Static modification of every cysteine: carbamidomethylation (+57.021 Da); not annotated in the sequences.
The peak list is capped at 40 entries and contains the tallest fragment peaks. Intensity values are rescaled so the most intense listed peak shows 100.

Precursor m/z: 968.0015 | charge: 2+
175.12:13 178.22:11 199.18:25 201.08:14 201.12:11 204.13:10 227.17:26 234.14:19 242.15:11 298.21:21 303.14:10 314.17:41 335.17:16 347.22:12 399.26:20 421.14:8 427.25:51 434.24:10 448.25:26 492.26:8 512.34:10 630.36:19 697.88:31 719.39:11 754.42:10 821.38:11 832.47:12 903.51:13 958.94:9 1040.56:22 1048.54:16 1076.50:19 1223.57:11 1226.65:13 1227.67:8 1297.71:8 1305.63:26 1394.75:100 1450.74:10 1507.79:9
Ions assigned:
m/z 204.13: y_2+ +GK
m/z 335.17: y_3+ +M
m/z 434.24: y_4+ +V
m/z 630.36: y_6+ +PV
m/z 201.12: b_2+ +SL
m/z 1048.54: b_10+
m/z 1305.63: b_13+ +AAD
Leading candidate: SLVANPSHLEAADPVVMGK (strong, 90%)
Mods: none
Formula: C84H139N23O27S
Explained intensity: 15%
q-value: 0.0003
Protein match: 2-oxoglutarate dehydrogenase complex component E1 (OGDH, Q02218)
Species: Homo sapiens
Precursor neutral mass: 1933.988 Da

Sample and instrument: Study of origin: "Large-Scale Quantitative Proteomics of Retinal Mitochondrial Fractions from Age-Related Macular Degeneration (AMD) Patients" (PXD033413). The sample material stems from Homo sapiens. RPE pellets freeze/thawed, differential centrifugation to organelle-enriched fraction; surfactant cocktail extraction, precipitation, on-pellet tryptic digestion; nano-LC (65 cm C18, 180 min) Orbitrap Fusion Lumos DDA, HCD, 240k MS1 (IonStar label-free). The sample: material: retinal pigment epithelium, organelle-enriched fraction; clinical group: early AMD (Minnesota Grading System stage 2). The enzyme used for digestion was trypsin. Acquisition was done on Orbitrap Fusion Lumos.